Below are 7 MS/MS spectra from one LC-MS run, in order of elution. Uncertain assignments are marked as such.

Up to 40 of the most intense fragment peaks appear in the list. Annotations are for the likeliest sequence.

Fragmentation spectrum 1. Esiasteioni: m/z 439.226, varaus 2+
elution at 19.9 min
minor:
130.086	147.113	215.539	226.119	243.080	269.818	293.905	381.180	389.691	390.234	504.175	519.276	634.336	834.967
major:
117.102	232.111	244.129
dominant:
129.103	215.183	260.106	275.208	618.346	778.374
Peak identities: 147.113 (y1+), 275.208 (y2+), 390.234 (y3+), 519.276 (y4+), 618.346 (y5+), 778.374 (y6+), 389.691 (y6++), 260.106 (b2+), 129.103 (y1-H2O+), 130.086 (y1-NH3+), 381.180 (y6-NH3++), 232.111 (a2+), 244.129 (internal DK), 504.175 (internal C[+57.0215]VED)
Rank 1: VC[+57.0215]VEDKK (very high)
Mods: carbamidomethylation on C2
Formula: C36H64N10O13S
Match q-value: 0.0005
Residues the ladder does not order: none

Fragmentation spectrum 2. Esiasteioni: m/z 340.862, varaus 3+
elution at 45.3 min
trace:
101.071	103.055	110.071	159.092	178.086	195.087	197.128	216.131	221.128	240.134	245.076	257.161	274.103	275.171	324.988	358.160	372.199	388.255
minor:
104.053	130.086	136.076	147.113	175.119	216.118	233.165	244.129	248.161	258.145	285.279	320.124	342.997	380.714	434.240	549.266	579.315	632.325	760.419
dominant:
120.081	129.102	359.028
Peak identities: 147.113 (y1+), 275.171 (y2+), 388.255 (y3+), 632.325 (y5+), 760.419 (y6+), 380.714 (y6++), 129.102 (y1-H2O+), 130.086 (y1-NH3+), 257.161 (y2-H2O+), 258.145 (y2-NH3+), 372.199 (y6-NH3++), 244.129 (b4-NH3++), 233.165 (a2+), 245.076 (internal DE), 358.160 (internal DEI), 101.071 (imm. Q), 120.081 (imm. F)
Rank 1: FLKDEIQK (very high)
Mods: none
Formula: C47H77N11O14
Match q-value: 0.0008
Residues the ladder does not order: F1-L2, D4-E5

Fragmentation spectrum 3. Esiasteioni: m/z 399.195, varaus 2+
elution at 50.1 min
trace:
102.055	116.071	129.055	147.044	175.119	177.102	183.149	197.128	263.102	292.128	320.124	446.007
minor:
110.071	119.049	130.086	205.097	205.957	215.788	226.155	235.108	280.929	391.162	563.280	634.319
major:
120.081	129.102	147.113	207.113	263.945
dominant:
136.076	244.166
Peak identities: 147.113 (y1+), 244.166 (y2+), 563.280 (y5+), 634.319 (y6+), 235.108 (b2+), 292.128 (b3+), 129.102 (y1-H2O+), 130.086 (y1-NH3+), 226.155 (y2-H2O+), 207.113 (a2+), 177.102 (internal GF-CO), 205.097 (internal GF), 263.102 (internal FD), 320.124 (internal GFD), 391.162 (internal AGFD), 120.081 (imm. F), 136.076 (imm. Y)
Rank 1: YAGFDPK (very high)
Mods: none
Formula: C38H52N8O11
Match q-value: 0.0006
Residues the ladder does not order: F4-D5

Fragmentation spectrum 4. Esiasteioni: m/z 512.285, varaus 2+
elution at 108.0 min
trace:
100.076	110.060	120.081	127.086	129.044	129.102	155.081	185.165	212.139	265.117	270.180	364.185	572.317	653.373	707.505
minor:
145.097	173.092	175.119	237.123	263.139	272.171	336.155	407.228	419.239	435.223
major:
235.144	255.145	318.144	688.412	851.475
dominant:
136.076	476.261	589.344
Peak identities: 175.119 (y1+), 272.171 (y2+), 419.239 (y3+), 476.261 (y4+), 589.344 (y5+), 688.412 (y6+), 851.475 (y7+), 173.092 (b2+), 336.155 (b3+), 435.223 (b4+), 255.145 (y2-NH3+), 572.317 (y5-NH3+), 155.081 (b2-H2O+), 318.144 (b3-H2O+), 145.097 (a2+), 407.228 (a4+), 235.144 (internal YV-CO), 237.123 (internal TY-CO), 263.139 (internal YV), 265.117 (internal TY), 270.180 (internal VIG), 364.185 (internal TYV), 120.081 (imm. F), 136.076 (imm. Y)
Rank 1: ATYVIGFPR (very high)
Mods: none
Formula: C49H74N12O12
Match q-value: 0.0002
Residues the ladder does not order: A1-T2

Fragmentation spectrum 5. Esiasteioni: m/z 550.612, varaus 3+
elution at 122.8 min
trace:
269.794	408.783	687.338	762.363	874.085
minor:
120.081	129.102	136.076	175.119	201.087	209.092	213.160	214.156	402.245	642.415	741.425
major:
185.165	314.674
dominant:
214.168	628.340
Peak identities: 175.119 (y1+), 402.245 (y3+), 628.340 (y5+), 314.674 (y5++), 741.425 (y6+), 213.160 (b2+), 762.363 (b7+), 185.165 (a2+), 201.087 (internal AE), 120.081 (imm. F)
Rank 1: VIAEFSDM[+15.9949]LPENLR (high)
Mods: oxidation on M8
Formula: C72H116N18O24S
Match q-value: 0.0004
Residues the ladder does not order: V1-I2, A3-D7, P10-E11, N12-L13

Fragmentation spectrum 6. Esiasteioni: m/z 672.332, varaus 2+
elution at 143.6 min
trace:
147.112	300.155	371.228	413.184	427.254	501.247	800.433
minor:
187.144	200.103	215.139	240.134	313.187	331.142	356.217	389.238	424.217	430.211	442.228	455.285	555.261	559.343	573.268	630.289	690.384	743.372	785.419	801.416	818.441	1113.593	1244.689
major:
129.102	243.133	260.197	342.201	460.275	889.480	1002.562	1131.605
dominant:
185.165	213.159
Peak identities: 147.112 (y1+), 215.139 (b2+), 129.102 (y1-H2O+), 187.144 (a2+)
Rank 1: TLEDM[+15.9949]LFSLMK (very low); or TLEDMLFSLM[+15.9949]K (very low)
Likely also present: VLELAQMVAEKL, charge 2, m/z 672.38; its peaks: 213.159 (b2+), 260.197 (y2+), 342.201 (b3+), 389.238 (y3+), 455.285 (b4+), 460.275 (y4+), 559.343 (y5+), 690.384 (y6+), 785.419 (b7+), 818.441 (y7+), 889.480 (y8+), 1002.562 (y9+), 1131.605 (y10+), 1244.689 (y11+)

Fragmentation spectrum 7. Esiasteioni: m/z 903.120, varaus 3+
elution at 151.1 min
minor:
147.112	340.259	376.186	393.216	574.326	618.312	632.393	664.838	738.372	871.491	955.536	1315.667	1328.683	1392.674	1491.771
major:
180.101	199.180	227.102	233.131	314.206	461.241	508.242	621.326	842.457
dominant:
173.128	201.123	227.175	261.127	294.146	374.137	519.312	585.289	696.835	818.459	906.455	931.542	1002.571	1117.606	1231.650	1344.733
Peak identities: 147.112 (y1+), 294.146 (y2+), 393.216 (y3+), 508.242 (y4+), 621.326 (y5+), 906.455 (y8+), 1392.674 (y12+), 696.835 (y12++), 227.175 (b2+), 340.259 (b3+), 1315.667 (b12+), 376.186 (y3-NH3+), 842.457 (y8-CH4SO+), 955.536 (y9-CH4SO+), 664.838 (y12-CH4SO++), 199.180 (a2+), 374.137 (internal PEM[+15.9949]), 585.289 (internal PTSALD)
Rank 1: IILFDEPTSALDPEM[+15.9949]IGEVLDVM[+15.9949]K (high)
Mods: oxidation on M15 and oxidation on M23
Formula: C120H195N25O41S2
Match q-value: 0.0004
Residues the ladder does not order: F4-D12, P13-I16, G17-V19
Likely also present: TVIM[+15.9949]LNDAIDAISTALK, charge 2, m/z 902.99; its peaks: 201.123 (b2+), 314.206 (b3+), 461.241 (b4+), 519.312 (y5+), 574.326 (b5+), 632.393 (y6+), 818.459 (y8+), 931.542 (y9+), 1117.606 (y11+), 1231.650 (y12+), 1344.733 (y13+), 1491.771 (y14+)

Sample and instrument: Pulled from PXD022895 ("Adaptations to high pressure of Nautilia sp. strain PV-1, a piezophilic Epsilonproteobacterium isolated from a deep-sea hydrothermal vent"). Sample from Nautilia sp. PV-1. Sample conditions: strain: PV-1; material: cells; genome: NZ_CP026530. Proteins were subjected to digestion with trypsin. These spectra were measured on Q Exactive HF.